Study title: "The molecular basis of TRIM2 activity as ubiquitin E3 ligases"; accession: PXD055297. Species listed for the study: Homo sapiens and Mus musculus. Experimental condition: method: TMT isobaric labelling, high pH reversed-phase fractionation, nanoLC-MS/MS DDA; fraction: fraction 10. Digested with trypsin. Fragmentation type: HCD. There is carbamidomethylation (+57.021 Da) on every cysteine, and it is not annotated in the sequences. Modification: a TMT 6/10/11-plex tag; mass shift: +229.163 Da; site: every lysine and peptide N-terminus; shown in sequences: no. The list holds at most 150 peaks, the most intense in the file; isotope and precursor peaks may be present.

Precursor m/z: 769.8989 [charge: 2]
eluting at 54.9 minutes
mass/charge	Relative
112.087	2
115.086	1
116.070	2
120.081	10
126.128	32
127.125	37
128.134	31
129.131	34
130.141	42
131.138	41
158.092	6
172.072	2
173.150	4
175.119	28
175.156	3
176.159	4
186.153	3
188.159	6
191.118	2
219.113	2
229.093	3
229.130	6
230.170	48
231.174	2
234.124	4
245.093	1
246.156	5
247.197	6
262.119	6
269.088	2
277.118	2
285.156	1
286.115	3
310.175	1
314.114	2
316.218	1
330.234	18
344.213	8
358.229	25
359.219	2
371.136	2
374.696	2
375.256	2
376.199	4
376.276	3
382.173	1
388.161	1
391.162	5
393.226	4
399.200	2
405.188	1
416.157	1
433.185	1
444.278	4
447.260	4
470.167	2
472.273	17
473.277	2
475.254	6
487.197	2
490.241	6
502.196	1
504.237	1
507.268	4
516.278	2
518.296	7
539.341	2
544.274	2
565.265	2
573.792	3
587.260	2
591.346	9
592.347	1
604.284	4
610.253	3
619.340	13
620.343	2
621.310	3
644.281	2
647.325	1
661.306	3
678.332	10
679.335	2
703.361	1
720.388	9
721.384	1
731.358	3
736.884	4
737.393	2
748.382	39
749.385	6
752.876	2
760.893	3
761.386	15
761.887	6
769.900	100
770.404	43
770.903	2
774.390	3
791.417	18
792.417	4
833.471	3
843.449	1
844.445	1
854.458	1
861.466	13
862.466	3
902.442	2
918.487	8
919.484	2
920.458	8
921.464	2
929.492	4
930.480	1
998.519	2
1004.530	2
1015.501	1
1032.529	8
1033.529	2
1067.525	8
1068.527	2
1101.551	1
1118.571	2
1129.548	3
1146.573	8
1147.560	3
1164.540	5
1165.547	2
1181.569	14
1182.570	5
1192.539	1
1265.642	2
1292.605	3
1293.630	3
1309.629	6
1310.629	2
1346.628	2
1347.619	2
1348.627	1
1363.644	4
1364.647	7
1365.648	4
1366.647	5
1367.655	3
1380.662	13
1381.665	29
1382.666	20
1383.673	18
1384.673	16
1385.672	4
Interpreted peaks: 175.119: y1 +R, 246.156: y2 +A, 393.226: y3 +F, 507.268: y4 +N, 621.310: y5 +N, 678.332: y6 +G, 791.417: y7 +I, 920.458: y8 +E, 1067.525: y9 +F, 1181.569: y10 +N, 358.229: b1 +Q, 472.273: b2 +N, 619.340: b3 +F, 748.382: b4 +E, 861.466: b5 +I, 918.487: b6 +G, 1032.529: b7 +N, 1146.573: b8 +N, 1293.630: b9 +F, 158.092: y1-17, 229.130: y2-17, 376.199: y3-17, 490.241: y4-17, 604.284: y5-17, 661.306: y6-17, 774.390: y7-17, 902.442: y8-18, 1164.540: y10-17, 731.358: b4-17, 843.449: b5-18, 844.445: b5-17, 1015.501: b7-17, 1129.548: b8-17, 330.234: a1, 444.278: a2, 591.346: a3, 720.388: a4, 833.471: a5, 1004.530: a7, 1118.571: a8, 1265.642: a9, 760.893: precursor-18^2, 761.386: precursor-17^2, 769.900: precursor^2, 172.072: int(GN), 191.118: int(FA-28), 219.113: int(FA), 229.093: int(NN), 234.124: int(NF-28), 262.119: int(NF), 277.118: int(FE), 285.156: int(IGN), 286.115: int(GNN), 391.162: int(NFE), 399.200: int(IGNN), 433.185: int(GNNF), 112.087: R-17 immonium, 120.081: F immonium, 230.170: whole tag, 126.128: reporter, 127.125: reporter, 128.134: reporter, 129.131: reporter, 130.141: reporter, 131.138: reporter, 231.174: whole tag 13C, 473.277: b2 13C, 592.347: a3 13C, 620.343: b3 13C, 679.335: y6 13C, 749.385: b4 13C, 761.887: precursor-17^2 13C, 770.404: precursor^2 13C, 770.903: precursor^2 13C2, 792.417: y7 13C, 862.466: b5 13C, 919.484: b6 13C, 921.464: y8 13C, 1033.529: b7 13C, 1068.527: y9 13C, 1165.547: y10-17 13C, 1182.570: y10 13C
Candidate: QNFEIGNNFAR
Confidence in the match: 99%
PTMs: only the fixed ones | Monoisotopic mass: 1537.7840 Da